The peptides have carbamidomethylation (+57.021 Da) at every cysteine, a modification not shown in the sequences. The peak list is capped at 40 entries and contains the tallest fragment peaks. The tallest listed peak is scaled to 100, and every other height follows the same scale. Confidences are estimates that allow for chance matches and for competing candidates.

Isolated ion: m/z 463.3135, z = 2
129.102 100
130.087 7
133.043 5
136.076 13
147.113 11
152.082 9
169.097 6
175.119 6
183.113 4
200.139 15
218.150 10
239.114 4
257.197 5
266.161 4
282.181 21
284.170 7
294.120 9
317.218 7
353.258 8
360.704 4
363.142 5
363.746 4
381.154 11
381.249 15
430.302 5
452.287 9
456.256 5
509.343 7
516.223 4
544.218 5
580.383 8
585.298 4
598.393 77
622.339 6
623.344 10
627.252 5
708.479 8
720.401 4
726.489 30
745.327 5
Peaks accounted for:
147.113  y1+
218.150  y2+
317.218  y3+
430.302  y4+
598.393  y6+
726.489  y7+
363.746  y7++
200.139  b2+
708.479  b7+
129.102  y1-H2O+
130.087  y1-NH3+
183.113  b2-NH3+
282.181  internal PAL
381.249  internal PALV
452.287  internal PALVA
Putative peptide: AKKPALVAK (confident)
Chemical formula: C43H80N12O10
Calculated mass: 924.6120 Da
Intensity explained: 67%
Cleavages seen: 6 of 8
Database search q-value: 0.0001
Neutral mass: 924.612 Da

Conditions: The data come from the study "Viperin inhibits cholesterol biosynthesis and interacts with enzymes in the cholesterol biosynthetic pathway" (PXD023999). The biological source of the sample is Homo sapiens. Sample details: strain: HEK293T; material: cells; genotype: 3x-FLAG empty vector; treatment: anti-FLAG pull-down; extract: anti-FLAG immunoprecipitation. The proteins had been digested by trypsin. Recorded with HCD fragmentation (instrument: Orbitrap Fusion).